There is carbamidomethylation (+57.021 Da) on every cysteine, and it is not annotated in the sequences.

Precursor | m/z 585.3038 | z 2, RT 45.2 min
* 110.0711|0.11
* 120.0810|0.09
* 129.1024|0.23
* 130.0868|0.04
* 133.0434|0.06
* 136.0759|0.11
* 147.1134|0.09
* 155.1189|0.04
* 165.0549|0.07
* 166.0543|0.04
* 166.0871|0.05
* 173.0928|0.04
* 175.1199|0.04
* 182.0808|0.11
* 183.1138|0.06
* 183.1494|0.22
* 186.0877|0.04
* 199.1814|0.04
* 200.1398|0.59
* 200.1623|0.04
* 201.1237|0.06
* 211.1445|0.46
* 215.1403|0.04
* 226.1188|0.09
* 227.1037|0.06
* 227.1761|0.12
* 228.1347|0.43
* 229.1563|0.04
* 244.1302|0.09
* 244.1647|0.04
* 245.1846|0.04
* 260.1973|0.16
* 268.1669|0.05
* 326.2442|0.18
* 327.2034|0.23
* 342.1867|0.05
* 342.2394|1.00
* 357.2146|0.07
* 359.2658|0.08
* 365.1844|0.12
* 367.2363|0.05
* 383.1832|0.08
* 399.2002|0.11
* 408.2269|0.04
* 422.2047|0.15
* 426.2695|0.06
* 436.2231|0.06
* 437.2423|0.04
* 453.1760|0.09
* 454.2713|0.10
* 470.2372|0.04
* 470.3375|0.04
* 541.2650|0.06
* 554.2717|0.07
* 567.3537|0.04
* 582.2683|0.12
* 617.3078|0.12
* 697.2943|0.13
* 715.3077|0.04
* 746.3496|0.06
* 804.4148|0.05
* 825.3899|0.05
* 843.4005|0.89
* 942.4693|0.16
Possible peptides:
1) NLVPEFAHDK, probability 0.99
Elemental formula: C53H80N14O16 | Monoisotopic mass: 1168.5877 Da | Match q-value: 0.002 | Precursor neutral mass: 1168.593 Da | Stretches of unproven order: N1-L2, H8-D9
Peak labels: 147.1134 = y1 | 399.2002 = y3 | 470.2372 = y4 | 617.3078 = y5 | 746.3496 = y6 | 843.4005 = y7 | 422.2047 = y7++ | 942.4693 = y8 | 228.1347 = b2 | 327.2034 = b3 | 129.1024 = y1-H2O | 130.0868 = y1-NH3 | 244.1302 = y2-H2O | 825.3899 = y7-H2O | 200.1398 = a2 | 582.2683 = PEFAH internal | 697.2943 = PEFAHD internal | 110.0711 = imm. H | 120.0810 = imm. F

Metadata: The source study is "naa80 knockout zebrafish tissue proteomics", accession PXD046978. In terms of species, the sample is from Danio rerio. The sample: material: gut; genotype: wild type. The digest was prepared with trypsin. Instrument and fragmentation method: Orbitrap Exploris 480, HCD.